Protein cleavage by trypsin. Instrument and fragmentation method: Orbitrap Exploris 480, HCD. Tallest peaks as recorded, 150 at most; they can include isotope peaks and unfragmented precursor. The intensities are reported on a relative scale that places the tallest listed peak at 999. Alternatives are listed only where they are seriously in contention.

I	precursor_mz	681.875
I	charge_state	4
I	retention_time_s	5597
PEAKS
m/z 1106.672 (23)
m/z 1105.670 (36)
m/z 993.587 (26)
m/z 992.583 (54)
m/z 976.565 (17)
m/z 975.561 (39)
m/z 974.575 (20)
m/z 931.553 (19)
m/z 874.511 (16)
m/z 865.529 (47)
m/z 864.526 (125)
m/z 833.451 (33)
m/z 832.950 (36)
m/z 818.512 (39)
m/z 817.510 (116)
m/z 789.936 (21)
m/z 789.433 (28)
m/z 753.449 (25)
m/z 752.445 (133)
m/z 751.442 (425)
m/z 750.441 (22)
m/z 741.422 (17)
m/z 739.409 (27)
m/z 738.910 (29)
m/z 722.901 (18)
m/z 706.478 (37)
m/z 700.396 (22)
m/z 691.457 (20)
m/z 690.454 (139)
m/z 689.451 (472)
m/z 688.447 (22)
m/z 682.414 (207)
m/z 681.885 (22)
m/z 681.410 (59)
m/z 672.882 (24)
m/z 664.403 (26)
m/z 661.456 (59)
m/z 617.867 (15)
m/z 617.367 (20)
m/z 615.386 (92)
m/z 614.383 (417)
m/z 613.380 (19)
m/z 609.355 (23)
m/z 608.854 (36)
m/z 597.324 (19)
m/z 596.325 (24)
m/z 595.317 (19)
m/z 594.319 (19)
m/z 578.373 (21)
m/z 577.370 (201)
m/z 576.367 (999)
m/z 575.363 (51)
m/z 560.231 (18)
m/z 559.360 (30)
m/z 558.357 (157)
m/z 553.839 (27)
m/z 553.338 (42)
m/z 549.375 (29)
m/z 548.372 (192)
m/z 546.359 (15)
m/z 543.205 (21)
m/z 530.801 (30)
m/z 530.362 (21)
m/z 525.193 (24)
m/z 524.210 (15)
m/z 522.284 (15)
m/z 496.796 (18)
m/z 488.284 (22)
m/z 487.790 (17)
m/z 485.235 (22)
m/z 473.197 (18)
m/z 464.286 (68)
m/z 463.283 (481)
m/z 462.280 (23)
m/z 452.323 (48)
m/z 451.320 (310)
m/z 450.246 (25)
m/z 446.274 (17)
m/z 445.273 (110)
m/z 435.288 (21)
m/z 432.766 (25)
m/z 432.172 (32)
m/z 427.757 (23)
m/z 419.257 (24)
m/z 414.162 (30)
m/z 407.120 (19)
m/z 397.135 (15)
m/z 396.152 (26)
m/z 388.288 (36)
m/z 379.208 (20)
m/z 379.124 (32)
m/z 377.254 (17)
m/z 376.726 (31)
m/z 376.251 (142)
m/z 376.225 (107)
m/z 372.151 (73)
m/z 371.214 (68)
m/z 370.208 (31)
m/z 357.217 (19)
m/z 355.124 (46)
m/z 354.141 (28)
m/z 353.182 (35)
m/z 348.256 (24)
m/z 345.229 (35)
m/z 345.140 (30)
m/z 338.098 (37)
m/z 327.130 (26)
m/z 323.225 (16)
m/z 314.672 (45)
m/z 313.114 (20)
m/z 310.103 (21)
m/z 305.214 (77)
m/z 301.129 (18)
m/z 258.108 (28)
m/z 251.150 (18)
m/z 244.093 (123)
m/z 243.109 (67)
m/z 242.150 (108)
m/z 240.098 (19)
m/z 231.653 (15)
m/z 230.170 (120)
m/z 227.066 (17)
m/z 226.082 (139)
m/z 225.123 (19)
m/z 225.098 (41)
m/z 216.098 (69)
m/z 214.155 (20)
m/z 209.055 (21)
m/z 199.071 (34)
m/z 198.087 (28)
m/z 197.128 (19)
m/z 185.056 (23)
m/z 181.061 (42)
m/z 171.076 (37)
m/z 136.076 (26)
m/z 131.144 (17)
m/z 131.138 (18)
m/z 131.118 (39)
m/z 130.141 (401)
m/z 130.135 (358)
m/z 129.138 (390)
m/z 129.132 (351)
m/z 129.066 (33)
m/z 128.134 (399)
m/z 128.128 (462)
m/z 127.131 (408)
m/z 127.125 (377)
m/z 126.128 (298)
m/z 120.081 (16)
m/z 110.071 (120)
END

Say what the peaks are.
b3 = 576.37, b2 = 463.28, b4 = 689.45, tag reporter = 128.13, y3 = 751.44, y2 = 614.38, tag reporter = 127.13, tag reporter = 130.14, tag reporter = 128.13, tag reporter = 129.14, tag reporter = 127.13, tag reporter = 130.14, tag reporter = 129.13, y1 = 451.32, tag reporter = 126.13, b3 13C = 577.37, a3 = 548.37, b3-H2O = 558.36, b1 = 376.25, int. NE-H2O = 226.08, b4 13C = 690.45, y3 13C = 752.45, y4 = 864.53, int. NE = 244.09, imm(H) = 110.07, b5 = 817.51, b2-H2O = 445.27, int. LQ = 242.15, y3^2 = 376.23, y2 13C = 615.39, intact tag = 305.21, int. QNE = 372.15, int. TN = 216.10, b2 13C = 464.29, int. QN = 243.11, a4 = 661.46, y5 = 992.58, y1 13C = 452.32, y4 13C = 865.53, y6^2 = 553.34, y5-NH3 = 975.56, b5 13C = 818.51, y7-NH3^2 = 608.85, y6 = 1105.67, y11^2 = 832.95, y11^2 13C = 833.45, int. NEST = 432.17, y3^2 13C = 376.73, int. QLQ = 370.21, b3-H2O 13C = 559.36, int. TNE = 345.14, a3 13C = 549.38, y9^2 = 738.91, int. QNE-H2O = 354.14, int. EQ = 258.11, int. TN-H2O = 198.09, y10^2 = 789.43, y6^2 13C = 553.84, y9^2 13C = 739.41, y5 13C = 993.59, int. TNE-H2O = 327.13, imm(Y) = 136.08, y4^2 = 432.77, y3 13C2 = 753.45, a1 = 348.26, y8-H2O^2 = 672.88, y6 13C = 1106.67, y7-NH3^2 13C = 609.36, int. LQNE = 485.24, y5-NH3^2 = 488.28, y10^2 13C = 789.94, a2 = 435.29, b3 13C2 = 578.37, int. QIH = 379.21, int. LQ-CO = 214.16, b4 13C2 = 691.46, y7^2 = 617.37, int. EQ-H2O = 240.10, b6 = 931.55, int. TNEQ = 473.20, y3^3 = 251.15, int. HY = 301.13, y5^2 = 496.80, tag reporter = 131.14, b1 13C = 377.25, b2-H2O 13C = 446.27, y5-NH3 13C = 976.57, tag reporter = 131.14, y7^2 13C = 617.87

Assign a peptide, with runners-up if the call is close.
(tmtpro)-ASLLQNESTNEQLQIHYK(tmtpro) (confidence 0.99)

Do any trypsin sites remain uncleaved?
No, none.